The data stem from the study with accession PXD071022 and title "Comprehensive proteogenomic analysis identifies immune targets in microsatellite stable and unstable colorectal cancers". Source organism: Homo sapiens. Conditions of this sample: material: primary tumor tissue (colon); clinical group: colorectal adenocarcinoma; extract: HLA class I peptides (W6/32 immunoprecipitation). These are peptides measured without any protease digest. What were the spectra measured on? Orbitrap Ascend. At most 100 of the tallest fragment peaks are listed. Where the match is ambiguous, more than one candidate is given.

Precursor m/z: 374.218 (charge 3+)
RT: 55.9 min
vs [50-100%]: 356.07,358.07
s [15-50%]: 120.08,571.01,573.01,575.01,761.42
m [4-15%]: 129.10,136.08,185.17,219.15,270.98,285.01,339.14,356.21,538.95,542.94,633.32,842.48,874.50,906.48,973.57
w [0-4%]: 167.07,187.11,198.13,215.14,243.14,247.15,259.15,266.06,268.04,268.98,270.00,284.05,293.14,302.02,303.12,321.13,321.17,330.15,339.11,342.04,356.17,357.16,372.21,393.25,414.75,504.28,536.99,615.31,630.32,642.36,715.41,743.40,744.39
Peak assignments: {"504.28": "y4", "633.32": "y5 +E", "761.42": "y6 +K", "874.50": "y7 +I", "973.57": "y8 +V", "247.15": "b2 +FV", "215.14": "y2-H2O", "615.31": "y5-H2O", "743.40": "y6-H2O", "744.39": "y6-NH3", "372.21": "y6-H2O++", "219.15": "a2", "120.08": "immonium F"}
Ranked matches:
1. FVIKERDTL, 0.99
Formula: C51H85N13O15
Calculated monoisotopic mass: 1119.6288 Da
Protein match: Nesprin-2 (SYNE2, Q8WXH0)
Species: Homo sapiens
Precursor neutral mass: 1119.632 Da
Order taken from the database: R6-L9